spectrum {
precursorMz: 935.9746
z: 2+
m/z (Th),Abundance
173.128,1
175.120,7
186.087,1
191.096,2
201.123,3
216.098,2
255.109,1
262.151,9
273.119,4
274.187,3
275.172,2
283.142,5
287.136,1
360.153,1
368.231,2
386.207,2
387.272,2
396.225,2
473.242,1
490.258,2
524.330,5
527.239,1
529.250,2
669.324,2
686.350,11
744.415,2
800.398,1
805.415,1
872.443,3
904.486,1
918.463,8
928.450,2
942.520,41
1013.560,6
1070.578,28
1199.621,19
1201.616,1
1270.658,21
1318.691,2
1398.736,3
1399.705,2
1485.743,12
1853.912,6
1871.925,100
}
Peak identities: 175.120 y1 | 274.187 y2 | 387.272 y3 | 524.330 y4 | 744.415 y6 | 942.520 y8 | 1013.560 y9 | 1070.578 y10 | 1199.621 y11 | 1270.658 y12 | 1398.736 y13 | 1485.743 y14 | 201.123 b2 | 386.207 b4 | 473.242 b5 | 173.128 a2 | 186.087 GQ internal | 216.098 QS internal | 255.109 SGQ-H2O internal | 273.119 SGQ internal | 287.136 SQA internal | 360.153 SGQS internal
Suggested sequence: LSGQSQAEGAPTGYHLVR (very strong, 99%)
Elemental formula: C80H127N25O27
Monoisotopic mass: 1869.9333 Da
Bond coverage: 13 of 17
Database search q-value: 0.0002
Protein match: EccD-like transmembrane domain-containing protein (SRIMR7_10555, A0ABY3YYM3)
Position in protein: 41-58
Protein's organism: Streptomyces rimosus
Order not shown by the fragments: L1-S2, G3-Q4, P11-T12, G13-Y14

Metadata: Origin (species): Streptomyces rimosus subsp. rimosus. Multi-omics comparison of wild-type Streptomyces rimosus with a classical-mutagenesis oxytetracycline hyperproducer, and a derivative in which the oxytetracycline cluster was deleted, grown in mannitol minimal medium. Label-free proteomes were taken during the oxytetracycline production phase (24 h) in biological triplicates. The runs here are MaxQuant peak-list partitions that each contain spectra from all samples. Sample conditions: material: cells. The proteins were cleaved with trypsin. Note that the instrument was Q Exactive HF. These are deconvoluted peaks, so an ion of higher charge, the precursor included, can appear at its 1+ m/z.